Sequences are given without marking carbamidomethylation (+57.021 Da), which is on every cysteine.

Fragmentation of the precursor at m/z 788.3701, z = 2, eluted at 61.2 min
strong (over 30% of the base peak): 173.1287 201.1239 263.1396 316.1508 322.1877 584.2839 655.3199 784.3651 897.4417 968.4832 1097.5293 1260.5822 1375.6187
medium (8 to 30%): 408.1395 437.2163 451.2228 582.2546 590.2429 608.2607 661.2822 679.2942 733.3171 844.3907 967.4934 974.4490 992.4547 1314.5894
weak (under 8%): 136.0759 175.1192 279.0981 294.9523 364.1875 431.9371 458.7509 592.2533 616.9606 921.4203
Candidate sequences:
- SLDYEALQ[Deamidated]AFDFR (0.99)
Modified residues: deamidation on Q8 | Elemental formula: C72H102N16O24 | Theoretical neutral mass: 1574.7253 Da | Mass error: +0.2 ppm | Intensity explained: 81% | Neutral mass: 1574.726 Da | Order taken from the database: S1-L2
Peaks accounted for:
  175.1192 y1
  322.1877 y2
  437.2163 y3
  584.2839 y4
  655.3199 y5
  784.3651 y6
  897.4417 y7
  968.4832 y8
  1097.5293 y9
  1260.5822 y10
  1375.6187 y11
  201.1239 b2
  316.1508 b3
  608.2607 b5
  679.2942 b6
  921.4203 b8
  992.4547 b9
  590.2429 b5-H2O
  661.2822 b6-H2O
  974.4490 b9-H2O
  173.1287 a2
  279.0981 int. DY
  408.1395 int. DYE
  136.0759 imm. Y

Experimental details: The sample analysed here came from Homo sapiens. Proteins were subjected to digestion with trypsin. The spectra were recorded with HCD fragmentation.